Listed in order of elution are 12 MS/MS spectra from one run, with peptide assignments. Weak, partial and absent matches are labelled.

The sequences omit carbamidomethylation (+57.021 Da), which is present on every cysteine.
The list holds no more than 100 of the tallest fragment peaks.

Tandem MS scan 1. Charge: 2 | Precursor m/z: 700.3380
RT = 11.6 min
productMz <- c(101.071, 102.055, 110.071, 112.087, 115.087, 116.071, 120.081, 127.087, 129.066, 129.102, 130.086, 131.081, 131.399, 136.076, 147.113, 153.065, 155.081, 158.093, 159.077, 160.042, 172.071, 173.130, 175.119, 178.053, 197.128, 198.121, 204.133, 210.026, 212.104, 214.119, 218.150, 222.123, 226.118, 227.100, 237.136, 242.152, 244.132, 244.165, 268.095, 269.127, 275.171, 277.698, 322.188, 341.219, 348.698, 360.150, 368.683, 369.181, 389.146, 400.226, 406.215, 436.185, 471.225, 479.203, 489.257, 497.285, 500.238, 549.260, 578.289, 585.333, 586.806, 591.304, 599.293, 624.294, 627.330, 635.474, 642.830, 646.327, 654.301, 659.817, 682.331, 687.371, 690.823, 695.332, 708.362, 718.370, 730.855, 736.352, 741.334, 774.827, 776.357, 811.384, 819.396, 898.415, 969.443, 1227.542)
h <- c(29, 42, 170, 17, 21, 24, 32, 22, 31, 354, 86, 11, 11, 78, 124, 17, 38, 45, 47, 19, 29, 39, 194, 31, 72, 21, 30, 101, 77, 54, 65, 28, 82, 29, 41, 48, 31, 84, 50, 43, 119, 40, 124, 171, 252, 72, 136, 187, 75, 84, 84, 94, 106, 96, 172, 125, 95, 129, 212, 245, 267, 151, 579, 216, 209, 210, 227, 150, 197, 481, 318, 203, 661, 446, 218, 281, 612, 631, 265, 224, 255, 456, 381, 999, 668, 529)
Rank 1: unknown

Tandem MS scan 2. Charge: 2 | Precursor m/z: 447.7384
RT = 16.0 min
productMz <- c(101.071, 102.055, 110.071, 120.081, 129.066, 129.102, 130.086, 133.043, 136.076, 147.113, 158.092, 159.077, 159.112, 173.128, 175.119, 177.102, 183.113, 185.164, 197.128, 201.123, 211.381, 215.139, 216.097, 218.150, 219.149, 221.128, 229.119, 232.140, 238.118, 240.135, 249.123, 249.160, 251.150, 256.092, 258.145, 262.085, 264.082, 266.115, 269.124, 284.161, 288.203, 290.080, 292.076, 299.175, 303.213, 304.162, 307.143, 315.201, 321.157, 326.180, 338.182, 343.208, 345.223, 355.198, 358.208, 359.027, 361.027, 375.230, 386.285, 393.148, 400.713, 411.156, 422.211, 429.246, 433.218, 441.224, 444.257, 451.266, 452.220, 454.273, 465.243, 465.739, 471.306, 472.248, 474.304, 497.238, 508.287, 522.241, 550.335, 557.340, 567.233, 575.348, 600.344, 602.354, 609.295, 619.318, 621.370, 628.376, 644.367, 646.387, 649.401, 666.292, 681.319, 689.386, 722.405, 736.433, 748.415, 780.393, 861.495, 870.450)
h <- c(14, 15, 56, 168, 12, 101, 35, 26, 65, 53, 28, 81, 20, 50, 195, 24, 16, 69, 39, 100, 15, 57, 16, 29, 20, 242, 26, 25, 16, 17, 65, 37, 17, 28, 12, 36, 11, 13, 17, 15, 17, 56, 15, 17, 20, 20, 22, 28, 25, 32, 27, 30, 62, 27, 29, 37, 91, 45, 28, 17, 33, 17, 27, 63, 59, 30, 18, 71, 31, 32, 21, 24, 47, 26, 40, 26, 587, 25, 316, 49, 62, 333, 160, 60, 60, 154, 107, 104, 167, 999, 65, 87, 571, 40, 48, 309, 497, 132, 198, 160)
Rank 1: TVGEYGLR (highly likely, 90%)
Source protein: 40S ribosomal protein S9 (PPAR00522_LOCUS10817, A0A7S0V0M8) | Protein positions: 32-39
Labelled peaks:
- 102.055: imm(E)
- 136.076: imm(Y)
- 158.092: y1-NH3
- 173.128: a2
- 175.119: y1
- 183.113: b2-H2O
- 201.123: b2
- 240.135: b3-H2O
- 258.145: b3
- 288.203: y2
- 345.223: y3
- 508.287: y4
- 619.318: y5-H2O

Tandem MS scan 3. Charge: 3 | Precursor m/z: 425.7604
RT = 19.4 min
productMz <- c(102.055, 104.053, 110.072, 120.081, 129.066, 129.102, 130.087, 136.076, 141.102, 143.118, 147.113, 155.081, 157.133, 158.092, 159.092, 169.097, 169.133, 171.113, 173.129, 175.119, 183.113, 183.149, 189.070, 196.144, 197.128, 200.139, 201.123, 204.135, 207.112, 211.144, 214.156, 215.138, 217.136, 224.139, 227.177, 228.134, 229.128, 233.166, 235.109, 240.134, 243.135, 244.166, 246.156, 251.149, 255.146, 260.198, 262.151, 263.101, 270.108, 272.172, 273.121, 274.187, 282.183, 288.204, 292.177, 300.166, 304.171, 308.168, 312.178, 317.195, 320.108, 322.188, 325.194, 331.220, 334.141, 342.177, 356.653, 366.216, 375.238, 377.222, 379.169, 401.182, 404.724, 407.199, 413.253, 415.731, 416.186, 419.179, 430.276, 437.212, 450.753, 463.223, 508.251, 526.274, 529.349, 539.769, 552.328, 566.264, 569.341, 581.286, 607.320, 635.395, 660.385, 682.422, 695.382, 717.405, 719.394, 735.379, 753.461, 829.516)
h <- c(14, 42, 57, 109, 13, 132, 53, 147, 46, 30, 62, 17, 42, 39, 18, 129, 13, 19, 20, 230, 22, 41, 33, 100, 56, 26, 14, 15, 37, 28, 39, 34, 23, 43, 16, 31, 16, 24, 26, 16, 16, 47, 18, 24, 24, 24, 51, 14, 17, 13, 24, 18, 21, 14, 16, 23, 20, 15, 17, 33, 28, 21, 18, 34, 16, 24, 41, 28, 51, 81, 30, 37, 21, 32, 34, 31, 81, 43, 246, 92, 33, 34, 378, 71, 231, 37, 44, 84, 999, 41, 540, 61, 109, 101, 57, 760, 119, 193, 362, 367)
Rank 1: no reliable match

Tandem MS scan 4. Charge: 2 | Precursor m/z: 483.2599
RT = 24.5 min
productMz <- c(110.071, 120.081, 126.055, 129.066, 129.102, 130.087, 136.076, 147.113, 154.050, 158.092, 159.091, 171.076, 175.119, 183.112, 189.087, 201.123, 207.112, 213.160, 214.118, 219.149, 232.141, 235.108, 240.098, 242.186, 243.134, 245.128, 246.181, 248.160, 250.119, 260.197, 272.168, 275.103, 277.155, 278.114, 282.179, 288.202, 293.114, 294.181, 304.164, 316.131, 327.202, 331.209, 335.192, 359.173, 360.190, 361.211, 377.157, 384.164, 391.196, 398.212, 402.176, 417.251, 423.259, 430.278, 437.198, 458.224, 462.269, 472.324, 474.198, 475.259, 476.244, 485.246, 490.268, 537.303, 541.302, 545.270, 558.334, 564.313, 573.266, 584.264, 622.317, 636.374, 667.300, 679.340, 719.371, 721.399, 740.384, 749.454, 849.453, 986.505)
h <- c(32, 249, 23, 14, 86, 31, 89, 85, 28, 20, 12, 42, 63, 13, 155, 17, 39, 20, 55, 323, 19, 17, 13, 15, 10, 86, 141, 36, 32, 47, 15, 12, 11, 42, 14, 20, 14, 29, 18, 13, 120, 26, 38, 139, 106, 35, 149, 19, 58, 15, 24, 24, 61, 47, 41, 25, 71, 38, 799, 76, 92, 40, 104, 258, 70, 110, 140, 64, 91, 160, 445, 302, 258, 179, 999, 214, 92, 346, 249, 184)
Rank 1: FVPFNDVK (highly likely, 95%)
Source protein: Tryptophan synthase beta chain-like PALP domain-containing protein (PPAR00522_LOCUS4657, A0A7S0UPV5) | Protein positions: 55-62
Labelled peaks:
- 120.081: imm(F)
- 129.102: y1-H2O
- 130.087: y1-NH3
- 147.113: y1
- 219.149: a2
- 246.181: y2
- 359.173: internal PFN
- 360.190: y6++
- 361.211: y3
- 458.224: y4-NH3
- 474.198: internal PFND
- 573.266: internal PFNDV
- 622.317: y5
- 719.371: y6

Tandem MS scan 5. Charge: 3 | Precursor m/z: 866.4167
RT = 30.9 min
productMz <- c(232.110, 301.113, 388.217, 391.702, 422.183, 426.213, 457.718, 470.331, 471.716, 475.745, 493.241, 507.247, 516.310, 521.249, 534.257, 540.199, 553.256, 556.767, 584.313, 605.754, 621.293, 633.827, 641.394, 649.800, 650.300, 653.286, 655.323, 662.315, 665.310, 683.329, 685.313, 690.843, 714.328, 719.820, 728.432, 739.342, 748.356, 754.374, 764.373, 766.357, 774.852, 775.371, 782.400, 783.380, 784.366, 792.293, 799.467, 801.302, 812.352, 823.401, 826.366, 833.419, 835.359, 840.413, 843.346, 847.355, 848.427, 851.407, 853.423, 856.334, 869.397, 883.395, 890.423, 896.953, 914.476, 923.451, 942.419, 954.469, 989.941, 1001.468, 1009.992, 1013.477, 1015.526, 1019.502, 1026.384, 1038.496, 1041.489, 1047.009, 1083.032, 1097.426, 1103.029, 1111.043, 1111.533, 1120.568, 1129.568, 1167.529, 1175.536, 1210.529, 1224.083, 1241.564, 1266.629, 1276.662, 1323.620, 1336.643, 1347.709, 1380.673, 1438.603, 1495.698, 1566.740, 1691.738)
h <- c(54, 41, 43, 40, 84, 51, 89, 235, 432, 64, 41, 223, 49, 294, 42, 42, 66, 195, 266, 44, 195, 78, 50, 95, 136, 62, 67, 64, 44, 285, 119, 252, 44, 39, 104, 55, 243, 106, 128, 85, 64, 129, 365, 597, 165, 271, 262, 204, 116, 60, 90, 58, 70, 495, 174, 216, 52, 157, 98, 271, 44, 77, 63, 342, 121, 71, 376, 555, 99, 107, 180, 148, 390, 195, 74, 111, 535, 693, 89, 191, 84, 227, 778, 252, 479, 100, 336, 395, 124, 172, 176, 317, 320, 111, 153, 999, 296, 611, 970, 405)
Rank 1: unassigned

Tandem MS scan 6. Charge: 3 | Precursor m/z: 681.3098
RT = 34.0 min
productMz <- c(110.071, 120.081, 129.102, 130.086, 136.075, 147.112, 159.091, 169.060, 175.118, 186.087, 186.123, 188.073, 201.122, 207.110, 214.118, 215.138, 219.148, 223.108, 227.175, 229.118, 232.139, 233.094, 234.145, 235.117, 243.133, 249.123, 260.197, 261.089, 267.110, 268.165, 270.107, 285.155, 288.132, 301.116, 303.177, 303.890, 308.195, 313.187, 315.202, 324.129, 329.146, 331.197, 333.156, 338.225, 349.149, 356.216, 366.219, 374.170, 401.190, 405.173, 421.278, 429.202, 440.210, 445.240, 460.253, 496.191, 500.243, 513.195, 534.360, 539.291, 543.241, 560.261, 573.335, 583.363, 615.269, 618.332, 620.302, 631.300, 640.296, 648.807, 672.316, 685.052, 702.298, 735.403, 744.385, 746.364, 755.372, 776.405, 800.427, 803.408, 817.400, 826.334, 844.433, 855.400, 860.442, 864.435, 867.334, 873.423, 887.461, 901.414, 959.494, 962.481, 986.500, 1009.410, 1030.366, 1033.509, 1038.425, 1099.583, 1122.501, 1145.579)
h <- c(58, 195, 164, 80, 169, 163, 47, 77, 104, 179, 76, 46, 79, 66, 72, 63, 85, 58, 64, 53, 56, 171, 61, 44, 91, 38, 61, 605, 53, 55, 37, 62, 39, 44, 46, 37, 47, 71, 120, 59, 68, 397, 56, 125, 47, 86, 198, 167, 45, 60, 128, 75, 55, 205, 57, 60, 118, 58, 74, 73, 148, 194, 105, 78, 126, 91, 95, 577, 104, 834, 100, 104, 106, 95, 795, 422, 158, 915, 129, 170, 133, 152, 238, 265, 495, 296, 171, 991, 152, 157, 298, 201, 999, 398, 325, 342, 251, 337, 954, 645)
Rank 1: unknown
Part of the spectrum fits: MEILELADNPSK [z=2] - y1 147.112, y2 234.145, b2 261.089, y3 331.197, y4 445.240, y6 631.300, y7 744.385, b7 800.427

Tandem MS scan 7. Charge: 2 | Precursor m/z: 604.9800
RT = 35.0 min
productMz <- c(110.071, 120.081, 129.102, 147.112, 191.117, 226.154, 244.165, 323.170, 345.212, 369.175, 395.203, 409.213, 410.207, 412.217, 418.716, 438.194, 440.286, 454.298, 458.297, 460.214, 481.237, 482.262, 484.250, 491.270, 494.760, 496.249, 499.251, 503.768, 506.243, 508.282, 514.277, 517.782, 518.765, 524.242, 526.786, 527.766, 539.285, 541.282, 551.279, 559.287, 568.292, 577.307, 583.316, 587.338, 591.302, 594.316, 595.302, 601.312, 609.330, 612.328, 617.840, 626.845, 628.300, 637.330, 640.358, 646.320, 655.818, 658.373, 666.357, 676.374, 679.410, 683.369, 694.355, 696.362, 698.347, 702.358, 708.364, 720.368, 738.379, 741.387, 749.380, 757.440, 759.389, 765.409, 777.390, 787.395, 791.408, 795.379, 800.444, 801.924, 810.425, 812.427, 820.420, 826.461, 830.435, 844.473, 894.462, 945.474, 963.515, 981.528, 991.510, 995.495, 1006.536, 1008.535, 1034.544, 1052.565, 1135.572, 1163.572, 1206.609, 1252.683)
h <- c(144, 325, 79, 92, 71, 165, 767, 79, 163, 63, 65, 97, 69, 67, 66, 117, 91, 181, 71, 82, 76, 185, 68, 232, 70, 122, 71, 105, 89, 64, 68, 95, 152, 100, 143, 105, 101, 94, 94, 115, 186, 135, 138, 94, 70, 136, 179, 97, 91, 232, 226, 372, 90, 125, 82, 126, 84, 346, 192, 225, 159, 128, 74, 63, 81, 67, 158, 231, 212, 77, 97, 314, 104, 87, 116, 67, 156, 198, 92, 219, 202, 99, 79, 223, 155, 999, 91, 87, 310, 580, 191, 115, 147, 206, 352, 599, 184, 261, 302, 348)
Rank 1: no confident match

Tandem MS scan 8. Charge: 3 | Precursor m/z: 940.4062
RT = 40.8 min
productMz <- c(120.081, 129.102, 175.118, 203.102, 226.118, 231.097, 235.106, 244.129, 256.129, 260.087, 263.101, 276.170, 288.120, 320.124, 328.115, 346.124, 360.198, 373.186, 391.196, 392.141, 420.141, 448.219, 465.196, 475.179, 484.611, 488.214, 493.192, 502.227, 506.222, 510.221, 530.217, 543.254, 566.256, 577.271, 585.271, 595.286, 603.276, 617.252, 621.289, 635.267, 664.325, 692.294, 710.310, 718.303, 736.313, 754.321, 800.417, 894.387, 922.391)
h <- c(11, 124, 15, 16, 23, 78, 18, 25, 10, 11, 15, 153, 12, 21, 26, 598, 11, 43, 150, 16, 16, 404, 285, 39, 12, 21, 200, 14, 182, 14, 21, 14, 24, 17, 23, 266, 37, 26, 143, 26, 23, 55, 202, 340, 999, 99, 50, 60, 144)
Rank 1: unidentified

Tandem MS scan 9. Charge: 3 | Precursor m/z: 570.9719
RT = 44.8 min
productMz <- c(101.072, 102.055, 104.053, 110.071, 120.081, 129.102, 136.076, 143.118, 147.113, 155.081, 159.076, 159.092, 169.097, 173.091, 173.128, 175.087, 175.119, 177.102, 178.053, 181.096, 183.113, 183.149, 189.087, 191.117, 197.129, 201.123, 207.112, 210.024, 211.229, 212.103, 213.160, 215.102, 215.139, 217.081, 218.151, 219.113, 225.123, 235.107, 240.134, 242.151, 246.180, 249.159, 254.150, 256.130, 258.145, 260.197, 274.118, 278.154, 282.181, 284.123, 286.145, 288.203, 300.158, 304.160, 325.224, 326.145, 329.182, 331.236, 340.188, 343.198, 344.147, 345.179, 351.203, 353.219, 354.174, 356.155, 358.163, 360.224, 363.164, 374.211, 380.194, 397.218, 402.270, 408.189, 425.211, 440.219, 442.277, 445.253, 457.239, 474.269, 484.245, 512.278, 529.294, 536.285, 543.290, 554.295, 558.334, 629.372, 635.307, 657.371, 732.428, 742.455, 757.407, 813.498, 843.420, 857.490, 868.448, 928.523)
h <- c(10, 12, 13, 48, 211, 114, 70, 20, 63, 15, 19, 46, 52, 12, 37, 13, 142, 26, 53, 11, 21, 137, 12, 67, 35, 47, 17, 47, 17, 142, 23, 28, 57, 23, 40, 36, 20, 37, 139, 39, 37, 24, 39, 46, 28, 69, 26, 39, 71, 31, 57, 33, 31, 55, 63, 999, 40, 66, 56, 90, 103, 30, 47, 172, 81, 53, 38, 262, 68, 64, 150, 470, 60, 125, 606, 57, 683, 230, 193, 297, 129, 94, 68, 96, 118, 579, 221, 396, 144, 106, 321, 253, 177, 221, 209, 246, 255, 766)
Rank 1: ADVDGLPETALALAAQR (highly likely, 90%)
Source protein: oligopeptidase A (PPAR00522_LOCUS4570, A0A7S0UST3) | Protein positions: 270-286
Labelled peaks:
- 101.072: imm(Q)
- 102.055: imm(E)
- 159.076: a2
- 175.119: y1
- 258.145: a3
- 286.145: b3
- 374.211: y3
- 445.253: y4
- 558.334: y5
- 629.372: y6
- 742.455: y7
- 813.498: y8

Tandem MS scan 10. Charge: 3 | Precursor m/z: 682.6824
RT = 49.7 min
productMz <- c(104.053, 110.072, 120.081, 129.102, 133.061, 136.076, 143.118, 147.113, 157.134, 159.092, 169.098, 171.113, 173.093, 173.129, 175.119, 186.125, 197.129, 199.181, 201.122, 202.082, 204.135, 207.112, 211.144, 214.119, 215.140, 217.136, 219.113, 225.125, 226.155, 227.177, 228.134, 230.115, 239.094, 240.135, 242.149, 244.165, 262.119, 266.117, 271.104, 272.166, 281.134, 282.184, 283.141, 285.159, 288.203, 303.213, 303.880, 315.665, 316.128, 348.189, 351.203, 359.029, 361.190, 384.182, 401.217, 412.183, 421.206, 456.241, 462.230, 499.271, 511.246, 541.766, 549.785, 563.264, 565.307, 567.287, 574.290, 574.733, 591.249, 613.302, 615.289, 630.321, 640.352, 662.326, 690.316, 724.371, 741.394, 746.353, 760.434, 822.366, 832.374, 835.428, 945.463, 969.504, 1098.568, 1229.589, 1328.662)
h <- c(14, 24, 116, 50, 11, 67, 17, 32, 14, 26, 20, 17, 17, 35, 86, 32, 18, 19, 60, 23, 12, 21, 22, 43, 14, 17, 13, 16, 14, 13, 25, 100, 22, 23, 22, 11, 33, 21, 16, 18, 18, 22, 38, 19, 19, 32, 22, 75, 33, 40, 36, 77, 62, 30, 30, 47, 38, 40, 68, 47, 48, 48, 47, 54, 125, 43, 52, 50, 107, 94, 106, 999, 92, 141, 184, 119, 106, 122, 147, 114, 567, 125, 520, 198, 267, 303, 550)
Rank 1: SNGGIVNVFNVLSDPANNSK (highly likely, 90%)
Source protein: Major facilitator superfamily (MFS) profile domain-containing protein (PPAR00522_LOCUS13057, A0A7S0YI33) | Protein positions: 80-99
Labelled peaks:
- 120.081: imm(F)
- 129.102: y1-H2O
- 147.113: y1
- 202.082: b2
- 228.134: internal GGI
- 283.141: internal PAN
- 315.665: y6++
- 316.128: b4
- 348.189: y3
- 361.190: internal NVF
- 412.183: b5-NH3
- 462.230: y4
- 511.246: b6-NH3
- 613.302: y6-NH3
- 630.321: y6
- 724.371: b8-NH3
- 741.394: b8
- 832.374: y8
- 945.463: y9

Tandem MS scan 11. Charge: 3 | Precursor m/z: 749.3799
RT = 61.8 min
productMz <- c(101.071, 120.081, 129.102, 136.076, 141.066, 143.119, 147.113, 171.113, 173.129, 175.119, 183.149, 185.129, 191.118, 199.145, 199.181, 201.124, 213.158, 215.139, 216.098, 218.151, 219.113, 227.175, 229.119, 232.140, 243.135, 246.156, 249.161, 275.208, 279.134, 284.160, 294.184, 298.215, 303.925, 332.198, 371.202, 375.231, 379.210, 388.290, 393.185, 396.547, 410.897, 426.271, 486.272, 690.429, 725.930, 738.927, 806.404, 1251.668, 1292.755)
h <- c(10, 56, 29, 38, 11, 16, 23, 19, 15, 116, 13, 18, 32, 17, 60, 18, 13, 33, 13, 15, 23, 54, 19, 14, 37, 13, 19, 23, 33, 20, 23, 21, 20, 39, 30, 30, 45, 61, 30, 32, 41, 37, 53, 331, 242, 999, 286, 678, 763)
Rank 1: unknown

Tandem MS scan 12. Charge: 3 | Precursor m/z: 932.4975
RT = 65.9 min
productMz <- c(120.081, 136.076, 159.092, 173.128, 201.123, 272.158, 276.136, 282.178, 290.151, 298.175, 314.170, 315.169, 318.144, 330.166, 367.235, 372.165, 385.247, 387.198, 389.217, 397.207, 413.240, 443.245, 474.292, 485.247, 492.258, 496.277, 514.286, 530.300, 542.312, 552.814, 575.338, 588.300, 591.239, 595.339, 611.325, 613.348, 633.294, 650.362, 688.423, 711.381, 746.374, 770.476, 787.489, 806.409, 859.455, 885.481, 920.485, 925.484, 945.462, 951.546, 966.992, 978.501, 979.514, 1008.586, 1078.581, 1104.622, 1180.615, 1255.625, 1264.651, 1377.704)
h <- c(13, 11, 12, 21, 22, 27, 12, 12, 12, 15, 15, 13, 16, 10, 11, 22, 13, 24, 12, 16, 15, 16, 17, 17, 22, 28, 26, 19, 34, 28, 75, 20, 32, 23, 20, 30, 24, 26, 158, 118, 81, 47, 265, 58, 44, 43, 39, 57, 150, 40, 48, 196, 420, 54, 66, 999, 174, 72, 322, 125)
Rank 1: no peptide assigned

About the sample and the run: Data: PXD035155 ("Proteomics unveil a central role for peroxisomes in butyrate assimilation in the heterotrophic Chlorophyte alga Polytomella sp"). Organism(s): Polytomella sp. SAG 198.80. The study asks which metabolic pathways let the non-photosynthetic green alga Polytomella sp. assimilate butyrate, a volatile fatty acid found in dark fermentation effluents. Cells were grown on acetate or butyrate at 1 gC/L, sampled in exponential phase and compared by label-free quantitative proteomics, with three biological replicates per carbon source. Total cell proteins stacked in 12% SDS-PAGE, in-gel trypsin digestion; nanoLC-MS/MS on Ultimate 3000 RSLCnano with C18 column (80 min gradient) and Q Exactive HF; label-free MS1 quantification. Recorded for this sample: strain: SAG 198.80; material: cells; medium: HBP medium with butyrate (1 gC/L); time: exponential growth phase. Digested with trypsin. The spectra were recorded on Q Exactive HF.